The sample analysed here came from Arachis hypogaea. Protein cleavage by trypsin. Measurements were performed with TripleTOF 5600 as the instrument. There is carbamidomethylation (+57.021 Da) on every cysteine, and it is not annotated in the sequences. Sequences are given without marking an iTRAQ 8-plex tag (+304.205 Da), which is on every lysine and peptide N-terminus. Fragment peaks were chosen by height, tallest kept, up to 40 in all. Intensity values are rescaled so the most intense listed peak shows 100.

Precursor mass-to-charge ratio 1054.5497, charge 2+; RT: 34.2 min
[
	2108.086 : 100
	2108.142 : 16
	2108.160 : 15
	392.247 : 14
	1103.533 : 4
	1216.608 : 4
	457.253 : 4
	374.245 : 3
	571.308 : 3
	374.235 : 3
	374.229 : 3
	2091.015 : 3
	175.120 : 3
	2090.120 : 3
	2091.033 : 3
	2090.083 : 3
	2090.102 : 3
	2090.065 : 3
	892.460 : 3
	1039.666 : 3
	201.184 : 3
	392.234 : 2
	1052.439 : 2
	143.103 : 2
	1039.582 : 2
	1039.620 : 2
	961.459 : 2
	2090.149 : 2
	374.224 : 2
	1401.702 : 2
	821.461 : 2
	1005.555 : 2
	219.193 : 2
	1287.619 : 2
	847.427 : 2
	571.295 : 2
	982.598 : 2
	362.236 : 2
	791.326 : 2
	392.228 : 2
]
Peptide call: SPAFNALAANFENPNAR
Posterior probability: 99%
Mods: only the fixed ones
Molecular formula: C86[13C]7H142N27[15N]O28
Calculated monoisotopic mass: 2107.0754 Da
Precursor mass error: +4.5 ppm
Matched intensity: 60%
Backbone bonds with an ion: 10 of 16
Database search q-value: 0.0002
From protein: HP domain-containing protein (Ahy_A04g020442, A0A445DHP5)
Position in protein: 783-799
Taxon: Arachis hypogaea
Residues the ladder does not order: P2-F4, F11-E12, P14-A16
What each peak is: y1 (175.120); b1 (392.247); y4 (457.253); y5 (571.295); b5 (821.461); y7 (847.427); y8 (961.459); b7 (1005.555); y10 (1103.533); y11 (1216.608); y12 (1287.619); y13 (1401.702); precursor (2108.086)